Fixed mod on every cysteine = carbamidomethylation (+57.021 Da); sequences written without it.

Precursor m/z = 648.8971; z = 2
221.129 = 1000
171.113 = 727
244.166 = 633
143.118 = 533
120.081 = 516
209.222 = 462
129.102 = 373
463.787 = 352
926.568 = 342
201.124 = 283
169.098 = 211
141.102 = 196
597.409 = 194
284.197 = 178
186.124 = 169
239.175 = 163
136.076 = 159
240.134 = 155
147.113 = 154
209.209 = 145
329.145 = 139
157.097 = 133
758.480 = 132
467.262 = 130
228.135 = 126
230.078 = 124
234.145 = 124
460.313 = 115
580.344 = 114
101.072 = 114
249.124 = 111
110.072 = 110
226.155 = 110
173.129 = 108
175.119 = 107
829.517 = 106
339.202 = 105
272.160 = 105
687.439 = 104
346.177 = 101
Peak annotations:
y1: 147.113
y2: 234.145
y4: 460.313
y6: 687.439
y7: 758.480
y8: 829.517
y9: 926.568
y9²⁺: 463.787
b2: 171.113
b3: 284.197
y1-H2O: 129.102
a2: 143.118
internal-PAA: 240.134
internal-ALS: 272.160
internal-PAAV: 339.202
internal-PAAVQ: 467.262
internal-PAAVQL: 580.344
imm(Q): 101.072
ID: VALSPAAVQLLSK
Confidence: near certain, 99%
Modifications: none
Elemental formula: C59H105N15O17
Monoisotopic mass: 1295.7813 Da

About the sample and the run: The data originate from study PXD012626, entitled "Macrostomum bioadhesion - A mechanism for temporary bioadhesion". Sample organism: Macrostomum lignano. Sample conditions: strain: DV1. Enzymatic digestion was performed using trypsin. Peptides were fragmented with HCD and the spectra were recorded on Q Exactive.